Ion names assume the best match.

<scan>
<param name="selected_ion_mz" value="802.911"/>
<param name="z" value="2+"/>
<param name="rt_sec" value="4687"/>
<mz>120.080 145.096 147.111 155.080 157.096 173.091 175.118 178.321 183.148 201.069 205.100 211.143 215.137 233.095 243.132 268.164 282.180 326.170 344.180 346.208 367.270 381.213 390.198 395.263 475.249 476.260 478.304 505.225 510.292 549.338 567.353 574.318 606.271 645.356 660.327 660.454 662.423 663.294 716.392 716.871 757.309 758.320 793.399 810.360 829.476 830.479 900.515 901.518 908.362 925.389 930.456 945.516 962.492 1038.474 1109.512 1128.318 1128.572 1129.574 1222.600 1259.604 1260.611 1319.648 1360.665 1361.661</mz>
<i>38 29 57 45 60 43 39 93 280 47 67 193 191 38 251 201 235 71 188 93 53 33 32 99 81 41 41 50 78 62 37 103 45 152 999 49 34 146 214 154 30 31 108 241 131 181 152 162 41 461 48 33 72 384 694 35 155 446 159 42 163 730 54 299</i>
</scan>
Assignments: 147.111 (y1 +K), 390.198 (y3 +NE), 505.225 (y4 +D), 606.271 (y5 +T), 663.294 (y6 +G), 810.360 (y7 +F), 925.389 (y8 +D), 1038.474 (y9 +I), 1109.512 (y10 +A), 1222.600 (y11 +I), 1319.648 (y12 +P), 660.327 (y12 2+), 716.871 (y13 2+ +L), 173.091 (b2 +AT), 567.353 (b6), 908.362 (y8-NH3), 155.080 (b2-H2O), 268.164 (b3-H2O), 478.304 (b5-H2O), 549.338 (b6-H2O), 662.423 (b7-H2O), 145.096 (a2), 183.148 (int. LP-CO), 211.143 (int. LP), 215.137 (int. TL), 282.180 (int. PIA), 395.263 (int. LPIA), 510.292 (int. PIAID), 120.080 (immonium F)
Potential peptides:
1. ATLPIAIDFGTDNEK (high, 99%)
Chemical formula: C71H113N17O25
Share of listed intensity explained: 60%
Cleavages seen: 12 of 14
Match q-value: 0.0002
Another precursor seems to contribute: LETMC(nem)ALAAVEGAAK (2+), giving 243.132 (b2), 344.180 (b3), 346.208 (y4), 475.249 (y5), 574.318 (y6), 645.356 (y7), 716.392 (y8), 829.476 (y9), 900.515 (y10), 1128.572 (y11), 1259.604 (y12), 1360.665 (y13)

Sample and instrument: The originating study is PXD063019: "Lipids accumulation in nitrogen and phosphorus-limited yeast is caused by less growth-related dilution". Species in the dataset: Yarrowia lipolytica and Rhodotorula toruloides. Sample details: strain: IFO0880; material: cells; method: label-free data-dependent acquisition, Orbitrap Fusion Lumos. The enzyme used for digestion was trypsin. These are HCD spectra.